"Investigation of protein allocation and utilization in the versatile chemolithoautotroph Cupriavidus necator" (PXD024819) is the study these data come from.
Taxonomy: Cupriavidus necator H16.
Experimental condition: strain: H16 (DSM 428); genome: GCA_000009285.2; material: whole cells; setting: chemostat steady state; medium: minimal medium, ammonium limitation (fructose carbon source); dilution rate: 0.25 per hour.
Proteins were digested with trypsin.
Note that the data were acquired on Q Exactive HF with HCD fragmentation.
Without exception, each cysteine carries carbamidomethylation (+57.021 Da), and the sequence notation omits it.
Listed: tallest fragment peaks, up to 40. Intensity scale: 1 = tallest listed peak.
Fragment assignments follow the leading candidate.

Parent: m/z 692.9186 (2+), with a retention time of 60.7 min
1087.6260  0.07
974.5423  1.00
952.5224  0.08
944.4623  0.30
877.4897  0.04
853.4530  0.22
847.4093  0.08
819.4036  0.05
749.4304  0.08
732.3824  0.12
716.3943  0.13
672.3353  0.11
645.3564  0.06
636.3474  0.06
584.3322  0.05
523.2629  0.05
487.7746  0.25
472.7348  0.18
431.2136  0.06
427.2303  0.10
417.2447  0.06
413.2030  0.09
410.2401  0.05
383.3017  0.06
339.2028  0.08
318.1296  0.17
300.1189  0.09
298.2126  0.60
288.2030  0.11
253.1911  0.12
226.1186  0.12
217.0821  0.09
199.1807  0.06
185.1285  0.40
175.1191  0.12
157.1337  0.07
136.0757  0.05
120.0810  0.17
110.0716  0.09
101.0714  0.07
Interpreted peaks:
ion	m/z
y8	974.54
b3	298.21
b2	185.13
y8²⁺	487.77
y1	175.12
internal PQ	226.12
internal LPQ	339.20
y6	749.43
y9	1087.63
a2	157.13
imm Q	101.07
y5	636.35
imm Y	136.08
y4	523.26
y7	877.49
First choice: LALLPQLLQGYR
Estimated confidence: secure
PTMs: none; Chemical formula: C65H109N17O16; Mass error: -0.8 ppm; Bond coverage: 8 of 11; Source protein: 5-methyltetrahydropteroyltriglutamate--homocysteine methyltransferase (metE, Q0K0V6); Position in protein: 176-187; Taxon: Cupriavidus necator